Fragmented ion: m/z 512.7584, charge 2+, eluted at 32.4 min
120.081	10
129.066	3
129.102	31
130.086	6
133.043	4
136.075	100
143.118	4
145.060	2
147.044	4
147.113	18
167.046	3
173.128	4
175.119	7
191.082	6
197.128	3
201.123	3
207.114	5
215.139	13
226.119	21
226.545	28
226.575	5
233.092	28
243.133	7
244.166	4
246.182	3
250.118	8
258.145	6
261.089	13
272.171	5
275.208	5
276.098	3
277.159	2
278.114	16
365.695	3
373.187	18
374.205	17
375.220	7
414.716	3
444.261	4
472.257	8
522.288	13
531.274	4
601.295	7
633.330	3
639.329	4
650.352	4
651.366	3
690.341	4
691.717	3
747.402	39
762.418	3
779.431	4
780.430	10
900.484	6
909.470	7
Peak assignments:
120.08,immonium F
129.10,y1-18
130.09,y1-17
136.08,immonium Y
147.11,y1
226.12,int. PQ
250.12,a2
258.15,y2-18
261.09,b2-17
278.11,b2
365.70,y6-17^2
373.19,int. PQF
374.21,y6^2
375.22,y3
472.26,int. PQFV
522.29,y4
601.30,int. PQFVE
633.33,y5-17
650.35,y5
747.40,y6
Rank 1: YNPQFVEK
Probability: 99%
Elemental formula: C48H69N11O14; Calculated mass: 1023.5025 Da; Share of listed intensity explained: 63%; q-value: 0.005; Precursor neutral mass: 1023.502 Da; Peptide ends: one end was not made by the enzyme

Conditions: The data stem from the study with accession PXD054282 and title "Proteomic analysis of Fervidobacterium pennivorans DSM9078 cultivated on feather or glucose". Organism(s): Fervidobacterium pennivorans DSM 9078. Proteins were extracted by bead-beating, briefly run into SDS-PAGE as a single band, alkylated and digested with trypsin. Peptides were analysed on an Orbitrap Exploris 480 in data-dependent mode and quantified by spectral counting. Peptides were produced with trypsin as the protease. Instrument of acquisition: Orbitrap Exploris 480.